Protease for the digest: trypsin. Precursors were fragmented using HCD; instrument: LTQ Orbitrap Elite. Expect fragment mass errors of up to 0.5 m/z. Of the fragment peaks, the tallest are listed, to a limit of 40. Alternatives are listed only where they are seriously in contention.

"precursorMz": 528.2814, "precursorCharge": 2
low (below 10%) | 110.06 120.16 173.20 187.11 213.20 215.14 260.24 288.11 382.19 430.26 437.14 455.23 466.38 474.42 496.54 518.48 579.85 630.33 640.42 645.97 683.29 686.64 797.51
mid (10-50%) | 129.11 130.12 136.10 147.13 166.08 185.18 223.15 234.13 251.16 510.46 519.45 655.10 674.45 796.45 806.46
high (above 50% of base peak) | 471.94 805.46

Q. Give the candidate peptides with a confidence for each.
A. IHMEDGLIK (0.99)

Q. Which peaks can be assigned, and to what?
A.
m/z 147.13: y1
m/z 260.24: y2
m/z 430.26: y4
m/z 674.45: y6
m/z 805.46: y7
m/z 471.94: y8++
m/z 251.16: b2
m/z 382.19: b3
m/z 683.29: b6
m/z 796.45: b7
m/z 455.23: b8++
m/z 129.11: y1-H2O
m/z 234.13: b2-NH3
m/z 223.15: a2
m/z 519.45: precursor-H2O++
m/z 110.06: immonium H
m/z 797.51: b7 M+1
m/z 806.46: y7 M+1

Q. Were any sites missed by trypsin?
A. Missed sites: 0.